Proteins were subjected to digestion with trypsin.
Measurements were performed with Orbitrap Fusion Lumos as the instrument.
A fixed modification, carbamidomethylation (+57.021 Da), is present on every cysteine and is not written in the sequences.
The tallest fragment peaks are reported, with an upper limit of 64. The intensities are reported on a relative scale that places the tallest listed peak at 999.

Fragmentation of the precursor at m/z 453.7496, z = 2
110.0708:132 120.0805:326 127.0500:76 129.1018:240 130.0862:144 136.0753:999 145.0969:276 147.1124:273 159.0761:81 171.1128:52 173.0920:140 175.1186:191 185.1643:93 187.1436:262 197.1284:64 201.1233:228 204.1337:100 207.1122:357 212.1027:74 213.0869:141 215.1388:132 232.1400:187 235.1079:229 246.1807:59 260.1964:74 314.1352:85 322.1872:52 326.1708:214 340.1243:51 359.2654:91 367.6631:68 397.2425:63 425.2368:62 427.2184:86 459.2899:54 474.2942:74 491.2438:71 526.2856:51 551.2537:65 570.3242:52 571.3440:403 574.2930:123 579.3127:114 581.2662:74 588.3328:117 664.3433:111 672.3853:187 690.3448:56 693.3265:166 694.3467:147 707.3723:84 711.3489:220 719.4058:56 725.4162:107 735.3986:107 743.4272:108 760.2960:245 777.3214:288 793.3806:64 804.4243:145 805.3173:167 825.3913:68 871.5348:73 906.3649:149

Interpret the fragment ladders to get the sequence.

The neutral mass is 905.485 Da for the 2+ precursor at m/z 453.7496.

y ladder as read from the C-terminus, with water plus a proton (19.018) as the base:
y1 147.1124: +128.0946 = K
y2 246.1807: +99.0683 = V
y3 359.2654: +113.0847 = L/I
y4 474.2942: +115.0288 = D
y5 571.3440: +97.0498 = P
y6 672.3853: +101.0413 = T
y7 743.4272: +71.0419 = A
How far from the last y ion to MH+? 163.06 = Y

YATPDLVK is the matched peptide, and its calculated mass is 905.486 Da. The masses do not tell L from I, so that choice is not read from the ladders.

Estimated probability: 0.99
What each peak is:
147.1124 y1
246.1807 y2
359.2654 y3
474.2942 y4
571.3440 y5
672.3853 y6
743.4272 y7
235.1079 b2
129.1018 y1-H2O
130.0862 y1-NH3
725.4162 y7-H2O
207.1122 a2
314.1352 internal TPD
326.1708 internal PDL
425.2368 internal PDLV
427.2184 internal TPDL
136.0753 Imm-Y